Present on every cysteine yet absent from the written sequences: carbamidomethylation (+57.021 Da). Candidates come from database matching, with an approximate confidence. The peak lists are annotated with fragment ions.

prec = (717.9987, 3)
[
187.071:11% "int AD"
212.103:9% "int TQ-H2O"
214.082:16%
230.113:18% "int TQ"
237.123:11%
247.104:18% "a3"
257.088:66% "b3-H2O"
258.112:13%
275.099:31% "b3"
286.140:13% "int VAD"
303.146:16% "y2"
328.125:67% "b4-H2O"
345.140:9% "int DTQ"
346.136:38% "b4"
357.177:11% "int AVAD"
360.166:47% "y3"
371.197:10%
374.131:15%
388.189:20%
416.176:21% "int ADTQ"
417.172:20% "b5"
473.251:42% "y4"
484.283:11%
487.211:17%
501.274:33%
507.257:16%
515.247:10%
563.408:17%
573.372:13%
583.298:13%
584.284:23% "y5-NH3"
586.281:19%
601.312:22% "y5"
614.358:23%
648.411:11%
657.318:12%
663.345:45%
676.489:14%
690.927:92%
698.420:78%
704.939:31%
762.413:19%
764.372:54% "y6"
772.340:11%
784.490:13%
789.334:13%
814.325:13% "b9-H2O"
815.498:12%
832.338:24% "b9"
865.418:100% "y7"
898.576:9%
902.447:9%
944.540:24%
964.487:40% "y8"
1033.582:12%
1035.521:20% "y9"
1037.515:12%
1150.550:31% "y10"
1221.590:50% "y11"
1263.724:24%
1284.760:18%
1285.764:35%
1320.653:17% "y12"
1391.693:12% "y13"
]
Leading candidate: [+43.0058]-SGSAADTQAVADAVTYQLGFH
Probability: 99%
Modifications: carbamylation on the N-terminus
Calculated mass: 2150.9869 Da
Cleavages seen: 15 of 20
Protein: Proteasome subunit beta type-6 (PSMB6, P28072)
Protein positions: 80-100
Organism: Homo sapiens
Order not shown by the fragments: S1-S3, D6-Q8, F20-H21

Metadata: The sample under study is from Homo sapiens. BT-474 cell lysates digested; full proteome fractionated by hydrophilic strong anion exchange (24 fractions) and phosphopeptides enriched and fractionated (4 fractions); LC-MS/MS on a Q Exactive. Sample details: strain: BT-474; material: cultured breast cancer cells; extract: full proteome, hydrophilic strong anion exchange fractionation; fraction: 17. The fragments were produced by HCD.